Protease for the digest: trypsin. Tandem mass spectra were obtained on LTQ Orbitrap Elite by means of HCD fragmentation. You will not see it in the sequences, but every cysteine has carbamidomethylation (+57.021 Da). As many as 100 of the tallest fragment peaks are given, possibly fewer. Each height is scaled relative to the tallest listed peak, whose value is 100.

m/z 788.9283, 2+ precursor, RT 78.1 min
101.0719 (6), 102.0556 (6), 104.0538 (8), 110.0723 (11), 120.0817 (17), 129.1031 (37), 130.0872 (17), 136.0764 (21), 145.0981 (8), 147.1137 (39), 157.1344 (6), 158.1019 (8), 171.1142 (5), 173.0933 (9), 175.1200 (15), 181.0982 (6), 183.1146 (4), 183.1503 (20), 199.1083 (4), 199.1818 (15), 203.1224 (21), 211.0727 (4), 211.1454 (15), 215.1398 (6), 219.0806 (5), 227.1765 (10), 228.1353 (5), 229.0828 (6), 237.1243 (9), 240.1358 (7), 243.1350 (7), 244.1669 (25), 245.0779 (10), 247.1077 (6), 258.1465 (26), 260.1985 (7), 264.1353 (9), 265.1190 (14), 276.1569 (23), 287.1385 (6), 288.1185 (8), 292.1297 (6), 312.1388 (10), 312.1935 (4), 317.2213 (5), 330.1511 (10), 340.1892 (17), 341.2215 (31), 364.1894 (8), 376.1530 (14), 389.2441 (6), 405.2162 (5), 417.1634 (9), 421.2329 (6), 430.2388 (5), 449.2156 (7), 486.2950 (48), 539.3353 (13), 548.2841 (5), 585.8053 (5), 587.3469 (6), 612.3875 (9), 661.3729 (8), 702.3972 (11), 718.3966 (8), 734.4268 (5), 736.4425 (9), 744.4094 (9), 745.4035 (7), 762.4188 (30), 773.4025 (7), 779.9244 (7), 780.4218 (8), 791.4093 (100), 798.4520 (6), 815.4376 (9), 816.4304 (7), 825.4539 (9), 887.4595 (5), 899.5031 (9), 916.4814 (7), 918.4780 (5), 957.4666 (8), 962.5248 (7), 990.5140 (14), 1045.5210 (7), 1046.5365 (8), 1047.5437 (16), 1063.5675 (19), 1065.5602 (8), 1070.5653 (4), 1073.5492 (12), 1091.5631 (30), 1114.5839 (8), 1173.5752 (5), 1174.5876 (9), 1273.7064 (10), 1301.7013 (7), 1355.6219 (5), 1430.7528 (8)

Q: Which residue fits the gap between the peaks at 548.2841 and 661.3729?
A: The match is leucine or isoleucine (L/I): gap 113.0888, residue mass 113.0841.

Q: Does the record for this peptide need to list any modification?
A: No, there is none to report.

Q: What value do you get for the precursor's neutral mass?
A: 1575.842 Da, calculated as (m/z − 1.00728) × 2.

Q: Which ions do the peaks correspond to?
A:
y(1) 147.1137
y(2) 276.1569
y(3) 389.2441
y(4) 486.2950
y(5) 587.3469
y(7) 815.4376
y(8) 916.4814
b(3) 449.2156
b(4) 548.2841
b(5) 661.3729
b(6) 762.4188
b(7)²⁺ 430.2388
b(8) 990.5140
b(9) 1091.5631
b(11) 1301.7013
b(12) 1430.7528
y(1)-H2O 129.1031
y(1)-NH3 130.0872
y(2)-H2O 258.1465
b(6)-H2O 744.4094
b(7)-H2O²⁺ 421.2329
b(9)-H2O 1073.5492
b(10)-H2O²⁺ 585.8053
a(6) 734.4268
a(8) 962.5248
a(9) 1063.5675
a(11) 1273.7064
precursor-H2O²⁺ 779.9244
precursor-NH3²⁺ 780.4218
TPM-H2O internal 312.1388
LTP internal 312.1935
TPM internal 330.1511
PLE internal 340.1892
imm. E 102.0556
imm. M 104.0538
imm. Y 136.0764

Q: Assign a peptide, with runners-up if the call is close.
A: RYEVLTPMTPLEK (secure, 99%)

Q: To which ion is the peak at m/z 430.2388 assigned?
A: Ion: b(7)²⁺. m/z: 430.2388. Corresponds to the first 7 residues (RYEVLTP), charge 2+.

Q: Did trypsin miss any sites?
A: 1, namely after R1.